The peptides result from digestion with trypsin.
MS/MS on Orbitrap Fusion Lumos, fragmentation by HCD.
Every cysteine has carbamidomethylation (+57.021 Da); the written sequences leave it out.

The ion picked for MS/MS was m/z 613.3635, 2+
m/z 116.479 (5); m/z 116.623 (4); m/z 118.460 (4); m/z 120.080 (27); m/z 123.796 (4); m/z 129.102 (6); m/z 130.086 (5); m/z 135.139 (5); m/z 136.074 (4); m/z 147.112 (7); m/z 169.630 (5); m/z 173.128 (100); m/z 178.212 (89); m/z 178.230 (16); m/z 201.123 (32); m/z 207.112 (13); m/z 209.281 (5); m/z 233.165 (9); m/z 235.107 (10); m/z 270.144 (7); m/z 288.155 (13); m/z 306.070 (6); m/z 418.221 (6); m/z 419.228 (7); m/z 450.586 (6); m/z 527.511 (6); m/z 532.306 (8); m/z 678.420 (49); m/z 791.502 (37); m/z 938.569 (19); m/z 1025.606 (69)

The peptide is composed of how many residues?
Its length is 11 residues.

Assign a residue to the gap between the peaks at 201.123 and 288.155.
The residue mass of serine (S) is 87.032, which matches the gap of 87.032.

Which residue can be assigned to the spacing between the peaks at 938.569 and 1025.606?
Difference 87.037, in line with serine (S) (residue mass 87.032).

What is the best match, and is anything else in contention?
- SLSFLGTFILK [0.99]

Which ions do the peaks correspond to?
| m/z | ion |
|---|---|
| 120.080 | immonium F |
| 129.102 | y1-H2O |
| 130.086 | y1-NH3 |
| 147.112 | y1 |
| 173.128 | a2 |
| 201.123 | b2 |
| 207.112 | internal-SF-CO |
| 235.107 | internal-SF |
| 270.144 | b3-H2O |
| 288.155 | b3 |
| 419.228 | internal-FLGT |
| 678.420 | y6 |
| 791.502 | y7 |
| 938.569 | y8 |
| 1025.606 | y9 |

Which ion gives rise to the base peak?
m/z 173.128 is labelled a2, which refers to the first 2 residues (SL), charge 1+, minus CO.

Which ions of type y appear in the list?
y1, y6, y7, y8 and y9.

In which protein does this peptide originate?
UDP-N-acetylglucosamine--dolichyl-phosphate N-acetylglucosaminephosphotransferase (DPAGT1, Q9H3H5), residues 325 to 335.